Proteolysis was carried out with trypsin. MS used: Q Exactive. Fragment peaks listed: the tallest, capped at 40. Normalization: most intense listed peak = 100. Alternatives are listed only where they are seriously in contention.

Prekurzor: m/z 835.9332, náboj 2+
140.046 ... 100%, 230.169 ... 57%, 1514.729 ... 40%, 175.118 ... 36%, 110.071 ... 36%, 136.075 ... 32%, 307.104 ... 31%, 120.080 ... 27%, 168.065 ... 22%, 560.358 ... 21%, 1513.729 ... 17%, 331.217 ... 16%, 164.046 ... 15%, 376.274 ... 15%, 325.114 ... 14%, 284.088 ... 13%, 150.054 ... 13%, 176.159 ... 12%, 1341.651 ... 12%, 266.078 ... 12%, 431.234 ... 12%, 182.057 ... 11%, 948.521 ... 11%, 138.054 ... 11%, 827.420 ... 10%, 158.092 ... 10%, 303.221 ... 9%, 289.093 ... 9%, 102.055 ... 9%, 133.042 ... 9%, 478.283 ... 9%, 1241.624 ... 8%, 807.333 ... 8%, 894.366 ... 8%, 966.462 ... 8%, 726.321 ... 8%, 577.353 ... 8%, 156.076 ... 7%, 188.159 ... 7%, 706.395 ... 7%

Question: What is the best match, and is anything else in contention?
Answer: [TMT6plex]-TFVEELYEQGAR
ID confidence: 0.99
Other possibilities: none

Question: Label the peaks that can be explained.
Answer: 230.169 [cleaved tag]; 175.118 [y1]; 136.075 [imm Y]; 120.080 [imm F]; 331.217 [b1]; 431.234 [y4]; 948.521 [b6]; 827.420 [precursor-NH3++]; 158.092 [y1-NH3]; 303.221 [a1]; 102.055 [imm E]; 478.283 [b2]; 577.353 [b3]; 706.395 [b4]

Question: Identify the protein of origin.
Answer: C2 domain-containing protein (NEMVEDRAFT_v1g98802, A7RZG6), residues 739 to 750; it is shared, with other genes numbering 1.

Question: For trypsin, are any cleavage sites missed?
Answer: There are none.

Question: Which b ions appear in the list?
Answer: b1, b2, b3, b4 and b6.